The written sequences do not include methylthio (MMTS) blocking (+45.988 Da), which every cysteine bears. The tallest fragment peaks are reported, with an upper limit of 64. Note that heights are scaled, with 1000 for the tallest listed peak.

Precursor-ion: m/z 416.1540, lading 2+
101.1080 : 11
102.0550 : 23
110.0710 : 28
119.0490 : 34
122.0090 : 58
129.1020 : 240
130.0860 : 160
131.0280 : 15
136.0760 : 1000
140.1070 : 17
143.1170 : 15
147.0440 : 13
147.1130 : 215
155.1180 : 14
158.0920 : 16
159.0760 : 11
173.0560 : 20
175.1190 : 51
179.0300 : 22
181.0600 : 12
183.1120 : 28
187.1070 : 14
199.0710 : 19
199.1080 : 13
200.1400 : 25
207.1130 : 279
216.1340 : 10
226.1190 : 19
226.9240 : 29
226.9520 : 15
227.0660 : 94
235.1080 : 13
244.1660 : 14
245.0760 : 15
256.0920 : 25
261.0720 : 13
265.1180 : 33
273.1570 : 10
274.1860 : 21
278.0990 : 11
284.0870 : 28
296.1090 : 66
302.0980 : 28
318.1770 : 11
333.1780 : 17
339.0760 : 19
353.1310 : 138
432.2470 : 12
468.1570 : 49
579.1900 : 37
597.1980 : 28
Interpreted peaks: [(147.1130, "y1 +K"), (296.1090, "y2 +C"), (353.1310, "y3 +G"), (468.1570, "y4 +D"), (597.1980, "y5 +E"), (235.1080, "b2 +AY"), (129.1020, "y1-H2O"), (130.0860, "y1-NH3"), (278.0990, "y2-H2O"), (579.1900, "y5-H2O"), (207.1130, "a2"), (173.0560, "internal DG"), (227.0660, "internal ED-H2O"), (245.0760, "internal ED"), (284.0870, "internal EDG-H2O"), (302.0980, "internal EDG"), (101.1080, "imm. K"), (102.0550, "imm. E"), (136.0760, "imm. Y")]
Shortlist:
- AYEDGCK (confidence 95%)
Modified residues: only the fixed ones; Theoretical neutral mass: 830.2939 Da; Backbone bonds with an ion: 5 of 6; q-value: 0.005; Organism: Homo sapiens; Order taken from the database: A1-Y2

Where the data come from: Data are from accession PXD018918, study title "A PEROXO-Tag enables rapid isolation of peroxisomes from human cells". The sample material stems from Homo sapiens. Experimental condition: strain: HEK293T; material: whole-cell lysate; extract: none (whole-cell digest); pool: Control-PEROXO and HA-PEROXO cells combined, high pH fractionated. Digestion protease: trypsin. Run on Q Exactive HF-X.